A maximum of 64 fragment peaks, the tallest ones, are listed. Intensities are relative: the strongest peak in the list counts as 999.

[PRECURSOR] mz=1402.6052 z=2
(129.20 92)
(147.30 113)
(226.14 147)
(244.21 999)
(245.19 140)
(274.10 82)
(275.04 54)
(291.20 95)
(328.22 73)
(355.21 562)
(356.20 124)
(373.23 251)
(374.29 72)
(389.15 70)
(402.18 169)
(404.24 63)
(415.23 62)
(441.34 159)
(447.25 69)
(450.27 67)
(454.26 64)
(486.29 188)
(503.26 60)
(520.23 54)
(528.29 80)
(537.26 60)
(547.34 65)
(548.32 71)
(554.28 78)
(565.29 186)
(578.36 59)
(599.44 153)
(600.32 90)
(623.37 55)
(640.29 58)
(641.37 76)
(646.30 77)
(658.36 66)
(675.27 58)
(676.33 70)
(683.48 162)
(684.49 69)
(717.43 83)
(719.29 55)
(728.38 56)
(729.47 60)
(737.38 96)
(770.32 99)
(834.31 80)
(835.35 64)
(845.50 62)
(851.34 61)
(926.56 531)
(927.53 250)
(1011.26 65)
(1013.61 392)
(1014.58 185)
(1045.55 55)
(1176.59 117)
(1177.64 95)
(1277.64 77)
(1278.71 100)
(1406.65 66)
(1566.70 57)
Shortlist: {"SADQYGDNC(+57.02)EVC(+57.02)GATYSPTELIEPK": "confident"}
PTMs: carbamidomethylation on C9 and carbamidomethylation on C12; Bond coverage: 16 of 24; Measured neutral mass: 2803.196 Da
Ions assigned:
(129.20 92) = y(1)-H2O
(147.30 113) = y(1)
(226.14 147) = y(2)-H2O
(244.21 999) = y(2)
(245.19 140) = none
(274.10 82) = b(3)
(275.04 54) = none
(291.20 95) = none
(328.22 73) = none
(355.21 562) = y(3)-H2O
(356.20 124) = none
(373.23 251) = y(3)
(374.29 72) = none
(389.15 70) = none
(402.18 169) = b(4)
(404.24 63) = none
(415.23 62) = none
(441.34 159) = none
(447.25 69) = none
(450.27 67) = none
(454.26 64) = none
(486.29 188) = y(4)
(503.26 60) = none
(520.23 54) = none
(528.29 80) = none
(537.26 60) = a(5)
(547.34 65) = b(5)-H2O
(548.32 71) = b(5)-NH3
(554.28 78) = none
(565.29 186) = b(5)
(578.36 59) = none
(599.44 153) = y(5)
(600.32 90) = none
(623.37 55) = none
(640.29 58) = none
(641.37 76) = none
(646.30 77) = none
(658.36 66) = none
(675.27 58) = none
(676.33 70) = none
(683.48 162) = none
(684.49 69) = none
(717.43 83) = none
(719.29 55) = b(7)-H2O
(728.38 56) = y(6)
(729.47 60) = none
(737.38 96) = b(7)
(770.32 99) = none
(834.31 80) = b(8)-NH3
(835.35 64) = none
(845.50 62) = none
(851.34 61) = b(8)
(926.56 531) = y(8)
(927.53 250) = y(8) M+1
(1011.26 65) = b(9)
(1013.61 392) = y(9)
(1014.58 185) = y(9) M+1
(1045.55 55) = none
(1176.59 117) = y(10)
(1177.64 95) = y(10) M+1
(1277.64 77) = y(11)
(1278.71 100) = none
(1406.65 66) = none
(1566.70 57) = none

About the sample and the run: The sample analysed here came from Salmonella phage SPN3US. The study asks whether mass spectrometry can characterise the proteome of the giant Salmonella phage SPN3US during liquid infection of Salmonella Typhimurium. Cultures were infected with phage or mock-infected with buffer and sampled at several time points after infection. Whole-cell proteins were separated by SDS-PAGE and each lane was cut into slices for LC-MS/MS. Experimental condition: material: cells; medium: M9CA medium with glucose. Digestion protease: trypsin. Data were collected on Orbitrap Fusion Lumos. The fragment scans are low resolution (about ±0.5 m/z).